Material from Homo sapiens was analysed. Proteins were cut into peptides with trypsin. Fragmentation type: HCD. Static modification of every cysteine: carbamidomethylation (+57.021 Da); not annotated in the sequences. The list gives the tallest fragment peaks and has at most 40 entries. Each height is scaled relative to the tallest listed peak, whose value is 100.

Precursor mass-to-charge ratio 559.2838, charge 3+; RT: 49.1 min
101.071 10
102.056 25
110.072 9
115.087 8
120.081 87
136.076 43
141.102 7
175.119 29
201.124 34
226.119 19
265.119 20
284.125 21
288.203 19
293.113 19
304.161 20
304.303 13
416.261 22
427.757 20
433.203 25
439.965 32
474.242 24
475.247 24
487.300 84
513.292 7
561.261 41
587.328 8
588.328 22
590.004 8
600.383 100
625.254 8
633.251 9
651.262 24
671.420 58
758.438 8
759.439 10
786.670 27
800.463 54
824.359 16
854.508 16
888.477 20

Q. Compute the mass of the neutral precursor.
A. 1674.830 Da [(m/z − 1.00728) × 3].

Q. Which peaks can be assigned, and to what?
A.
  101.071 immonium Q
  102.056 immonium E
  136.076 immonium Y
  175.119 y1
  226.119 int(PQ)
  265.119 a2
  288.203 y2
  293.113 b2
  416.261 y3
  487.300 y4
  513.292 y9++
  600.383 y5
  633.251 b6-H2O
  651.262 b6
  671.420 y6
  800.463 y7

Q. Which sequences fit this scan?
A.
* YEEATGPQEALAQLR, very high

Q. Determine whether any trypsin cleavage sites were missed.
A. Missed sites: 0.